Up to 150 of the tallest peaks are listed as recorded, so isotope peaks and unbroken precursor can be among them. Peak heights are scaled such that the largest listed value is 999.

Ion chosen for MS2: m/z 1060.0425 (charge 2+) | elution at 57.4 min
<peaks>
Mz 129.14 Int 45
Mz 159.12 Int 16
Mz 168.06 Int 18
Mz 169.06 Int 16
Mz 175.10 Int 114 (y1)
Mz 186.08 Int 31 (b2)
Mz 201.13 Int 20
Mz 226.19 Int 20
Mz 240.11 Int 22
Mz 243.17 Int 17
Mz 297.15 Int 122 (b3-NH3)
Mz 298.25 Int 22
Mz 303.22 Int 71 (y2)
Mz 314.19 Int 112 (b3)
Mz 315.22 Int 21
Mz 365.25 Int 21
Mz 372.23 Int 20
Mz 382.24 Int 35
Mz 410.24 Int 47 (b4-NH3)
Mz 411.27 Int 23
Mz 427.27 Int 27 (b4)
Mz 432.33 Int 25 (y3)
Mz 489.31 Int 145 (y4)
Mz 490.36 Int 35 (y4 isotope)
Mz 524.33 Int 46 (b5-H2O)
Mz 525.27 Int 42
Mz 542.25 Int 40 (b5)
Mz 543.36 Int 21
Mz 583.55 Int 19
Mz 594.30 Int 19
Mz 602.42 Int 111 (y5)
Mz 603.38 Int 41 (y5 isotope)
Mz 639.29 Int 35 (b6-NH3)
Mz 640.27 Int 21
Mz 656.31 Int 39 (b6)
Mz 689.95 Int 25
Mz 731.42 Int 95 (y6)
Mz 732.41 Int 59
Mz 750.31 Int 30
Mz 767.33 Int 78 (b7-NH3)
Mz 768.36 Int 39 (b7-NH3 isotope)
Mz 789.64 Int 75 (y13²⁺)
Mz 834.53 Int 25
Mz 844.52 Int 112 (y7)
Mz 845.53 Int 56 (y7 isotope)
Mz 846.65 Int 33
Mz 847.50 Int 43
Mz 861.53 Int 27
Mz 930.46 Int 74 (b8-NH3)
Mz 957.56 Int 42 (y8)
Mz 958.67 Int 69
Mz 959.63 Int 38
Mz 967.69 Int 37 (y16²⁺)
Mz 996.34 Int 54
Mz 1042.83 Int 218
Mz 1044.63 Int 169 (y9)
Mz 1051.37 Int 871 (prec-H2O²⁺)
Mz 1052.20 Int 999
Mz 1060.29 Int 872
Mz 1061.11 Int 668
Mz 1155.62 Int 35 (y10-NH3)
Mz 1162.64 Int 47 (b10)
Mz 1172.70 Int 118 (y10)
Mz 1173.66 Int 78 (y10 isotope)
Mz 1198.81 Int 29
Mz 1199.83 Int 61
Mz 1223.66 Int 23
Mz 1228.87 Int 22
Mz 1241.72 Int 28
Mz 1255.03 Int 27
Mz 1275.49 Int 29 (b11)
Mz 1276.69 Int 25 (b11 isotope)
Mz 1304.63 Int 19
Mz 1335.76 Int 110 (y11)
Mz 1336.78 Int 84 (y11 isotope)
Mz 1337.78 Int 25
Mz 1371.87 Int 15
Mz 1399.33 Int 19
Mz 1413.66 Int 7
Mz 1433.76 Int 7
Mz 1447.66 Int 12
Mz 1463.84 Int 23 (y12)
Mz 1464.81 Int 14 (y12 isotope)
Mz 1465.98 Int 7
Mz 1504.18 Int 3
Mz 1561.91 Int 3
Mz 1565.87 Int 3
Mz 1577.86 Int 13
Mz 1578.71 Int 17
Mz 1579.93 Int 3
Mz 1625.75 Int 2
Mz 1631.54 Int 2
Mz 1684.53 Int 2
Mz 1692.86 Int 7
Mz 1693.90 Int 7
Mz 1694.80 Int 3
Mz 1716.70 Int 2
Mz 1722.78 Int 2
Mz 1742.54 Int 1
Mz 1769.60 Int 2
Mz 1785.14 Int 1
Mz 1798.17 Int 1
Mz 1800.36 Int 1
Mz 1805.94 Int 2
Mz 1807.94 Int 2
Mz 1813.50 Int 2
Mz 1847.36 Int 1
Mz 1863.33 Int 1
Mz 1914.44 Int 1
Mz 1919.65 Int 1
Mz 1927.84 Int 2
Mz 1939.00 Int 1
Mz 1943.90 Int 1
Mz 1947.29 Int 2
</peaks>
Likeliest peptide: QGQIDNQYQSLLELGEKR, 99%
Formula: C90H147N27O32; Calculated monoisotopic mass: 2118.0705 Da; Share of listed intensity explained: 45%; Protein: Isoform 2 of Spectrin alpha chain, non-erythrocytic 1 (Sptan1, P16546-2); Species: Mus musculus; Measured neutral mass: 2118.070 Da; Residues whose order the peaks leave open: Q1-G2

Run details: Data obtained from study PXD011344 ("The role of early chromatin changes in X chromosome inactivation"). Material from Mus musculus was analysed. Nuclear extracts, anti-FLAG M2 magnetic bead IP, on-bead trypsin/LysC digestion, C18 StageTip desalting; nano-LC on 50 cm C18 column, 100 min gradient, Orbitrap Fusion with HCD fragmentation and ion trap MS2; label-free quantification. Proteins were subjected to digestion with trypsin. Instrument = Orbitrap Fusion; fragmentation = HCD. Low-resolution MS/MS; allow 0.5 m/z on fragment masses.